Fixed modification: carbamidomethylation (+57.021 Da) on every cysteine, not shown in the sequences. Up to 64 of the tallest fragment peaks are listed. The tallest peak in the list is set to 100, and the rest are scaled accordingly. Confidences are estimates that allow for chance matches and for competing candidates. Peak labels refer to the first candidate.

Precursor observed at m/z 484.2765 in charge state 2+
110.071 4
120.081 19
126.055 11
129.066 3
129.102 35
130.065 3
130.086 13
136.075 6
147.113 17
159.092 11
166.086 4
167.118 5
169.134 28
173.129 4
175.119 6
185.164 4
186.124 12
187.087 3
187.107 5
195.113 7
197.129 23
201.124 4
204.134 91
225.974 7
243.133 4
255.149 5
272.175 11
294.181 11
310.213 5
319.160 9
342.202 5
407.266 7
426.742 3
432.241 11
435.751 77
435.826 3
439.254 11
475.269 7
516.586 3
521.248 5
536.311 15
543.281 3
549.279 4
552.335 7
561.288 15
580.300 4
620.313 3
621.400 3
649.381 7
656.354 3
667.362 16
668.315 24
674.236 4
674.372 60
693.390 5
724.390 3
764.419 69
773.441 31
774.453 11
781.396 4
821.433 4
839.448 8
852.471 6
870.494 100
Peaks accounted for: y(1) (147.113) | y(2) (204.134) | y(3) (319.160) | y(4) (432.241) | y(5) (561.288) | y(6) (674.372) | y(7) (773.441) | y(8) (870.494) | y(8)^2 (435.751) | b(2) (195.113) | b(3) (294.181) | b(4) (407.266) | b(5) (536.311) | b(7) (764.419) | b(8) (821.433) | y(1)-H2O (129.102) | y(1)-NH3 (130.086) | y(2)-H2O (186.124) | y(2)-NH3 (187.107) | y(5)-H2O (543.281) | y(8)-H2O^2 (426.742) | a(2) (167.118) | p-H2O^2 (475.269) | PV-CO internal (169.134) | PV internal (197.129) | LE internal (243.133) | PVL internal (310.213) | VLE internal (342.202) | PVLE internal (439.254) | PVLELD internal (667.362)
Match: PPVLELDGK
Conf.: 99%
Chemical formula: C44H74N10O14; Precursor error: -0.2 ppm; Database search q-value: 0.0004

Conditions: The biological material was derived from Scophthalmus maximus. Experimental condition: material: liver lipid droplets; time: 48 hours post-injection; treatment: PBS injection (control). The sample was digested using trypsin. Run on Q Exactive HF, fragmented with HCD.